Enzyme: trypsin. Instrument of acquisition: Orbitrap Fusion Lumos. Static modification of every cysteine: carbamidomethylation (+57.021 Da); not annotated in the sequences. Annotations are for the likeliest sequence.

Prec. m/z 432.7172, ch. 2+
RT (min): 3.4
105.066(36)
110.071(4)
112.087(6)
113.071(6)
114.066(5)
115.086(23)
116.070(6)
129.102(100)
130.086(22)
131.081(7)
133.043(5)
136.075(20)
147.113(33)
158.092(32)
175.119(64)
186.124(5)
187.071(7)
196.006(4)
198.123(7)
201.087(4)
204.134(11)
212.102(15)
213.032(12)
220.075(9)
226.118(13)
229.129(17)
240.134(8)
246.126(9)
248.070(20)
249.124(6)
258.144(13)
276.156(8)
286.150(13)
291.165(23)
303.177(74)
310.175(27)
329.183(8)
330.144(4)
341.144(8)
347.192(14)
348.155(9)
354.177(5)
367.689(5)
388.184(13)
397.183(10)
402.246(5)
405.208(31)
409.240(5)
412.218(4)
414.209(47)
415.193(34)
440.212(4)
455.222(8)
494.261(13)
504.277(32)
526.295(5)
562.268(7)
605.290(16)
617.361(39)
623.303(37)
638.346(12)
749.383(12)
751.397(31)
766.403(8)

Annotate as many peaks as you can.
* 129.102 = y1-H2O
* 617.361 = y6
* 147.113 = y1
* 504.277 = y5
* 405.208 = y4
* 291.165 = y3
* 130.086 = y1-NH3
* 248.070 = b2
* 388.184 = y4-NH3
* 204.134 = y2
* 220.075 = a2
* 186.124 = y2-H2O
* 133.043 = Imm-C(cam)

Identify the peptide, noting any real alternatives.
1. SCLVNSGK [almost certain]

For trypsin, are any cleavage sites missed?
The peptide contains none.

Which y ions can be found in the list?
y1, y2, y3, y4, y5 and y6.

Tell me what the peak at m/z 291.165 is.
m/z 291.165 is due to y3, that is, the last 3 residues (SGK), charge 1+.